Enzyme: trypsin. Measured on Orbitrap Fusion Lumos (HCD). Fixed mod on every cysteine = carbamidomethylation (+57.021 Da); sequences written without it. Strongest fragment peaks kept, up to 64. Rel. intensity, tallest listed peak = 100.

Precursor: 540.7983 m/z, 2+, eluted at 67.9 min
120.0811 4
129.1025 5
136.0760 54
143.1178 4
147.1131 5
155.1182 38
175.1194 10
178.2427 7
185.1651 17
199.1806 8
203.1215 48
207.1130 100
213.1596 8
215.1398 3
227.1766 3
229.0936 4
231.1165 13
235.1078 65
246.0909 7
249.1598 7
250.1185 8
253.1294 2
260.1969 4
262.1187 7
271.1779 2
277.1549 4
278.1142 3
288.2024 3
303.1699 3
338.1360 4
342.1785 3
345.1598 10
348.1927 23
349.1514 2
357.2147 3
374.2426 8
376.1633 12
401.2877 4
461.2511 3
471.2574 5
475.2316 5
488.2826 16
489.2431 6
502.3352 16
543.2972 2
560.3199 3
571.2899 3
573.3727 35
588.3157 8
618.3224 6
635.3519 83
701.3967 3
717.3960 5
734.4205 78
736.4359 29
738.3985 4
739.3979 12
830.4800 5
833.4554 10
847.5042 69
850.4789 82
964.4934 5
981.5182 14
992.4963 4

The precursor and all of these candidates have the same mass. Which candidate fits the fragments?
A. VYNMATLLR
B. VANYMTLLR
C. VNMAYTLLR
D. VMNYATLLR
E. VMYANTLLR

Choice D (VMNYATLLR). Match counts for b and y ions: 6 for A, 5 for B, 7 for C, 10 for D and 7 for E.

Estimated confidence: 99%
Matched peaks: 850.4789 [y7] | 136.0760 [immonium Y] | 203.1215 [a2] | 573.3727 [y5] | 736.4359 [y6] | 502.3352 [y4] | 981.5182 [y8] | 231.1165 [b2] | 833.4554 [y7-NH3] | 175.1194 [y1] | 345.1598 [b3] | 964.4934 [y8-NH3] | 401.2877 [y3] | 288.2024 [y2] | 349.1514 [internal NYA] | 271.1779 [y2-NH3]
Looks chimeric with: AYLVFNNLK, 2+, precursor 541.31. Ions: 147.1131 [y1] | 235.1078 [b2] | 260.1969 [y2] | 348.1927 [b3] | 374.2426 [y3] | 488.2826 [y4] | 635.3519 [y5] | 734.4205 [y6] | 847.5042 [y7]